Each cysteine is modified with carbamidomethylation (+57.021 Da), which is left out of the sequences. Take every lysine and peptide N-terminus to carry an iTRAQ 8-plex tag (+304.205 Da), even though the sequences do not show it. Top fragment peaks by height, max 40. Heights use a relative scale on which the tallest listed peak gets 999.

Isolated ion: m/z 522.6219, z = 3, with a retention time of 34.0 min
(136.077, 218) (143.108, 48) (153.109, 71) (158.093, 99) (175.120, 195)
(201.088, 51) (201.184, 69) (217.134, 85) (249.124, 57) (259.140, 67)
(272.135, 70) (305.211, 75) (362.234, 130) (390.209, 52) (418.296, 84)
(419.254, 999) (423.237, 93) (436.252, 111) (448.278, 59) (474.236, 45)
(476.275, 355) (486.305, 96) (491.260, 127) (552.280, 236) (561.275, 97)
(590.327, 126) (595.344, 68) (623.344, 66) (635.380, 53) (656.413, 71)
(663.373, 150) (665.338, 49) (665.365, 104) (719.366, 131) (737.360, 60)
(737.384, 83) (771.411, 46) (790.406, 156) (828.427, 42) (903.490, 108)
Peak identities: 175.120 y1 | 390.209 y3 | 491.260 y4 | 590.327 y5 | 719.366 y6 | 790.406 y7 | 903.490 y8 | 419.254 b1 | 663.373 b3 | 158.093 y1-NH3 | 272.135 y2-NH3 | 474.236 y4-NH3 | 635.380 a3 | 201.088 AE internal | 305.211 tag ion
Assignment: NPFLAEVTTNR (99%)
Modified residues: only the fixed ones
Theoretical neutral mass: 1564.8516 Da
Precursor error: -4.9 ppm
Bonds covered: 8 of 10
Source protein: NADPH--cytochrome P450 reductase (POR, A0ABI7WFJ3)
Position in protein: 402-412
Neutral mass: 1564.844 Da
Order not fixed by the main ion series: P2-F3, T9-N10

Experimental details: Sample species: Felis catus. enzyme=trypsin. Source instrument: TripleTOF 5600.